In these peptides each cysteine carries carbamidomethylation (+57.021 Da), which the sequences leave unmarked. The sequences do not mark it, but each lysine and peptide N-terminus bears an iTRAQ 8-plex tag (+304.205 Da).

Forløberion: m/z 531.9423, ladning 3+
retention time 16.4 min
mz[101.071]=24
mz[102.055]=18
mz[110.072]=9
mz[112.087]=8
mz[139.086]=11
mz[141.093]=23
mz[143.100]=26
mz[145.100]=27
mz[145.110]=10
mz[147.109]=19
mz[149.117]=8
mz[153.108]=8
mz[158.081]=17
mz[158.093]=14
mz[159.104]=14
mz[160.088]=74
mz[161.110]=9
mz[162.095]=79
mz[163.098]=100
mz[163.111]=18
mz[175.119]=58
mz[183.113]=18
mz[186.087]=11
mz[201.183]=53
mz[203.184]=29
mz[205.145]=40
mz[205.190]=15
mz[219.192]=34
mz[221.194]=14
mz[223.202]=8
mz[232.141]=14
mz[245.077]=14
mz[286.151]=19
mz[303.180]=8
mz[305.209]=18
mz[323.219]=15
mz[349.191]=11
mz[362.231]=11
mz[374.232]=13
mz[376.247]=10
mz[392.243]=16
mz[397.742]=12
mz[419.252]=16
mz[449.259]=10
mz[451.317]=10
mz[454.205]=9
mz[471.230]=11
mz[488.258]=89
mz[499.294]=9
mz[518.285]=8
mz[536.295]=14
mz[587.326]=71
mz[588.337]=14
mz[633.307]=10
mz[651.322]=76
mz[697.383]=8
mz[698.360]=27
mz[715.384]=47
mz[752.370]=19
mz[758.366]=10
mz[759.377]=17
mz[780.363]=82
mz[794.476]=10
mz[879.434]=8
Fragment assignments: y1 175.119, y2 303.180, y4 488.258, y5 587.326, y6 715.384, b1 392.243, b2 449.259, b3 536.295, b4 651.322, b5 780.363, b6 879.434, y1-NH3 158.093, y2-NH3 286.151, y4-NH3 471.230, y6-NH3 698.360, b3-H2O 518.285, b4-H2O 633.307, a5 752.370, immonium Q 101.071, immonium E 102.055, immonium R-NH3 112.087, intact tag 305.209
First choice: SGSDEVQVGQQR, confident, 99%
PTMs: only the fixed ones | Formula: C57[13C]7H108N21[15N]O25 | Mass error: -0.7 ppm | Backbone bonds with an ion: 10 of 11 | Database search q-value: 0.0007 | Protein's organism: Homo sapiens | Measured neutral mass: 1592.805 Da

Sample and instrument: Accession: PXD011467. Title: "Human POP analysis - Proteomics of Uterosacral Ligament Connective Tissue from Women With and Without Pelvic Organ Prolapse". Biological source: Homo sapiens. Experimental condition: material: uterosacral ligament connective tissue. Digest: trypsin. Instrument: Q Exactive.